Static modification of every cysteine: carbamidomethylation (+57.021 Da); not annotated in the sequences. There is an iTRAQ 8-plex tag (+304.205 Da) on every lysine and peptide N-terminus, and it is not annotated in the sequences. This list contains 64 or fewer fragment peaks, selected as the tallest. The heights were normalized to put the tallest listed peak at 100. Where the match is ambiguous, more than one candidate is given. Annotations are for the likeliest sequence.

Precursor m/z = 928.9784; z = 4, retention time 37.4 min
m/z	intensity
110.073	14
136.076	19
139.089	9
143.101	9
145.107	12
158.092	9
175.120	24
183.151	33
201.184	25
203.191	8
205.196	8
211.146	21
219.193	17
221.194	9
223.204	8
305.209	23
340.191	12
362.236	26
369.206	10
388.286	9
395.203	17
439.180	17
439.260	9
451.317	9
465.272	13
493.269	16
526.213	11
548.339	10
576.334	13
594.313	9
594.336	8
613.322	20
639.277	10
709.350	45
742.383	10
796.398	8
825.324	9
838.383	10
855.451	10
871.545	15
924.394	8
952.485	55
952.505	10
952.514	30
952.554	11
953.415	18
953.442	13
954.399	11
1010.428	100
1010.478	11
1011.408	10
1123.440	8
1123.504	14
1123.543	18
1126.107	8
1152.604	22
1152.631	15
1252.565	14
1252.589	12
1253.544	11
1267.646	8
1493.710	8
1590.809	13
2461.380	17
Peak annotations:
175.120  y1
369.206  y3
613.322  y5
855.451  y7
952.505  y8
1152.631  y10
1267.646  y11
1590.809  y14
1126.107  y17^2
2461.380  y19
362.236  b1
493.269  b2
594.313  b3
709.350  b4
838.383  b5
953.415  b6
1010.428  b7
1123.543  b8
1252.565  b9
158.092  y1-NH3
465.272  a2
183.151  int PI-CO
211.146  int PI
439.180  int PPED
526.213  int PPEDS
548.339  int DK
110.073  imm H
Proposed sequence: GMTDEDGLEPIIDKPPEDSLPLEMLGHR [near certain]
Modified residues: only the fixed ones; Formula: C147[13C]14H262N40[15N]2O53S2; Monoisotopic mass: 3711.8949 Da; Error: -2.8 ppm; Matched intensity: 51%; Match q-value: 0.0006; Protein: Inter-alpha-trypsin inhibitor heavy chain H1 (ITIH1, A0ABI8AD18); Residues whose order the peaks leave open: P10-I11, I12-K14, P15-E17, S19-L20, L22-E23, M24-L25, G26-H27

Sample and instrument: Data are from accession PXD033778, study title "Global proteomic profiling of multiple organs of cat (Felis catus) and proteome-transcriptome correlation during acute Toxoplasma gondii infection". Sample from Felis catus. Experimental condition: time: 7 days post-infection. Peptides were produced with trypsin as the protease. The measurements were made on TripleTOF 5600.